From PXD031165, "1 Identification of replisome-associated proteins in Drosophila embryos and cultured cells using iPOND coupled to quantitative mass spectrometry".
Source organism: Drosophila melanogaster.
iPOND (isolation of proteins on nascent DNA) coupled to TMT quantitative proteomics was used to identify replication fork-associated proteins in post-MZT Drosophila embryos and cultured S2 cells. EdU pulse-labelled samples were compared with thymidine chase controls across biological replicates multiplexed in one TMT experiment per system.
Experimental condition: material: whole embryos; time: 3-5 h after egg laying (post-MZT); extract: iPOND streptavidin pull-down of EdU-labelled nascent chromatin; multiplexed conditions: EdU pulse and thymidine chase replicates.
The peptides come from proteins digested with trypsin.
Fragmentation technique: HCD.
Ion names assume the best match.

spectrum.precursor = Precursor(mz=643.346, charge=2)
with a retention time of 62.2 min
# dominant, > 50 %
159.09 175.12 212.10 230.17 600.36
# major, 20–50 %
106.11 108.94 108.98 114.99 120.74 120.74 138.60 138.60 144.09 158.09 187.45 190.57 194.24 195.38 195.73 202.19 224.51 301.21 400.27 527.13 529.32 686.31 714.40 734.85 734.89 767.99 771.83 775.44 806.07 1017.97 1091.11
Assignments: 175.12 y1 +R, 301.21 b1 +(tmt)-A, 400.27 b2 +V, 529.32 b3 +E, 600.36 b4 +A, 714.40 b5 +N, 158.09 y1-NH3, 159.09 W immonium, 230.17 tag ion
Proposed peptides:
1. (tmt)-AVEANPNWR 0.99
PTMs: a TMT 6/10/11-plex tag on the N-terminus
Elemental formula: C54[13C]4H89N16[15N]O16
Monoisotopic mass: 1284.6778 Da
Explained intensity: 38%
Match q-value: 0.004
From protein: EG:100G10.6 protein (Lint-O, O76866)
Location: 224-232
Precursor neutral mass: 1284.677 Da
Order not fixed by the main ion series: P6-W8